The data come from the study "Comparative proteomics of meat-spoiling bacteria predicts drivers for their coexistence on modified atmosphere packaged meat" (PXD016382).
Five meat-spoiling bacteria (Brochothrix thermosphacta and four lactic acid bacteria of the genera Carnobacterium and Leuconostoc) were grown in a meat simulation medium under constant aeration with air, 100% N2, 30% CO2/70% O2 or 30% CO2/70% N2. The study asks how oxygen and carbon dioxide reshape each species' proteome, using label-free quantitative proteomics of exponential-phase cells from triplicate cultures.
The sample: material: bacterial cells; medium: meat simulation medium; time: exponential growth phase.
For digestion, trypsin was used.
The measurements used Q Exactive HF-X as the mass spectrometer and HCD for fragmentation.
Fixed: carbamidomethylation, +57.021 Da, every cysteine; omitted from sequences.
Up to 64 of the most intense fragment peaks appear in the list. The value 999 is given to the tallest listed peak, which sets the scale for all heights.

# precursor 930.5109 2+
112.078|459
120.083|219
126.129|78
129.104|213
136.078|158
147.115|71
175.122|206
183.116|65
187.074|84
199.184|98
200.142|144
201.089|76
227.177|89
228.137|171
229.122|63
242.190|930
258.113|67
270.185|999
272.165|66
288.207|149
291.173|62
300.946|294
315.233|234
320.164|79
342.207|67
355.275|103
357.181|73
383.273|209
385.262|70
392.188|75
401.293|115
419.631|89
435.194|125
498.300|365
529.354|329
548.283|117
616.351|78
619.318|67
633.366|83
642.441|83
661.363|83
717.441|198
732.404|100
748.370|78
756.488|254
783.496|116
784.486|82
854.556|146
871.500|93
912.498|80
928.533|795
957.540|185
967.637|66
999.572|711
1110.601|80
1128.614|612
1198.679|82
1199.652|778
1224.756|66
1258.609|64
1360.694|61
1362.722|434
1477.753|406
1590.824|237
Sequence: K[Formyl]LLDYAEAGDNIGALLR
Match confidence: 0.65
Also possible: [Formyl]-KLLDYAEAGDNIGALLR (prob. 0.20)
Peak annotations, assuming the first: a1 = 129.104, imm Y = 136.078, y1 = 175.122, internal LL-CO = 199.184, internal NI-CO = 200.142, internal AE = 201.089, internal LL = 227.177, internal NI = 228.137, internal LD = 229.122, a2 = 242.190, internal EAG = 258.113, b2 = 270.185, y2 = 288.207, internal LLD = 342.207, a3 = 355.275, b3 = 383.273, internal LDY = 392.188, y3 = 401.293, internal YAEA = 435.194, b4 = 498.300, y5 = 529.354, a5 = 633.366, y6 = 642.441, b5 = 661.363, b6 = 732.404, y7 = 756.488, y9 = 928.533, y10 = 999.572, y11-H2O = 1110.601, y11 = 1128.614, y12 = 1199.652, y13 = 1362.722, y14 = 1477.753, y15 = 1590.824